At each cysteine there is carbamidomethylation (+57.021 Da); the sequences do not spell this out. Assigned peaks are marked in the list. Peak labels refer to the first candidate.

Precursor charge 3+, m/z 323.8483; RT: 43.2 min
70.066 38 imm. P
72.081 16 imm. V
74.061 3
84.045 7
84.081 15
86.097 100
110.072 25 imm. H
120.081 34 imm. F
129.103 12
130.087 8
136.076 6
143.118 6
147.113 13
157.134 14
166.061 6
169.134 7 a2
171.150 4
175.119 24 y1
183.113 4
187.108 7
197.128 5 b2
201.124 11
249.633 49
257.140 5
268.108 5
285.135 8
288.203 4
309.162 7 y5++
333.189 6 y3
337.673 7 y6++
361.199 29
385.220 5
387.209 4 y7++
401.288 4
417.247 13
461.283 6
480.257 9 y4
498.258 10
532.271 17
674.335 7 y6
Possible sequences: {"PVVGHFSAR": "90%"}
PTMs: none | Formula: C44H68N14O11 | Calculated mass: 968.5192 Da | Error: +4.0 ppm | Bond coverage: 6 of 8 | Observed mass: 968.523 Da | Residues the ladder does not order: P1-V2, S7-A8

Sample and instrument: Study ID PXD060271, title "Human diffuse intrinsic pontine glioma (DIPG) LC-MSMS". Organism(s): Homo sapiens. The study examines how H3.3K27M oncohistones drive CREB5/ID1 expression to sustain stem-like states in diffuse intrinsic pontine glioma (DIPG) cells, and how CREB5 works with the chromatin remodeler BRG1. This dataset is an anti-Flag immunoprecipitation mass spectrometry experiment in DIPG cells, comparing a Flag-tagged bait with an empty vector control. Proteins were cut into peptides with trypsin. The instrument in this experiment was Q Exactive HF; ions were fragmented by HCD.